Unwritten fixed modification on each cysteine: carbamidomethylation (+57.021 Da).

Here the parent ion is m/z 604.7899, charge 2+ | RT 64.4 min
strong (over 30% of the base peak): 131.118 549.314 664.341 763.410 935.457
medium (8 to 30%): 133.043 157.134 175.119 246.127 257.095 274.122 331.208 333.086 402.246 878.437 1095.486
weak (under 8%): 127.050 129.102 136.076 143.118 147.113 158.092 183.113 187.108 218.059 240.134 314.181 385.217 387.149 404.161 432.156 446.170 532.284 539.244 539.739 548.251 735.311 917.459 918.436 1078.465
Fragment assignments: 175.119 y(1), 331.208 y(3), 402.246 y(4), 549.314 y(5), 664.341 y(6), 763.410 y(7), 878.437 y(8), 935.457 y(9), 1095.486 y(10), 548.251 y(10)(2+), 274.122 b(2), 446.170 b(4), 158.092 y(1)-NH3, 314.181 y(3)-NH3, 385.217 y(4)-NH3, 532.284 y(5)-NH3, 918.436 y(9)-NH3, 1078.465 y(10)-NH3, 539.244 y(10)-H2O(2+), 539.739 y(10)-NH3(2+), 246.127 a(2), 218.059 CG internal, 333.086 CGD internal, 387.149 GDVD internal, 432.156 CGDV internal, 133.043 immonium C(cam)
Ranked matches: {"LCGDVDFAGVR": "99%"}
Modifications: only the fixed ones
Molecular formula: C51H81N15O17S
Theoretical neutral mass: 1207.5656 Da
Backbone bonds with an ion: 9 of 10
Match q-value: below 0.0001
Protein's organism: Cupriavidus metallidurans
Observed mass: 1207.565 Da

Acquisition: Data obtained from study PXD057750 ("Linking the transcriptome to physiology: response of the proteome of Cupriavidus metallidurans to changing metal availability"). Sample origin: Cupriavidus metallidurans CH34. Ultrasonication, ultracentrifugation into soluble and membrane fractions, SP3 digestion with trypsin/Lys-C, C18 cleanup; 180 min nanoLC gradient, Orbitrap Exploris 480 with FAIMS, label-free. Conditions of this sample: medium: Tris-buffered mineral salt medium with sodium gluconate. Digested with trypsin. Instrument: Orbitrap Exploris 480 (fragmentation by HCD).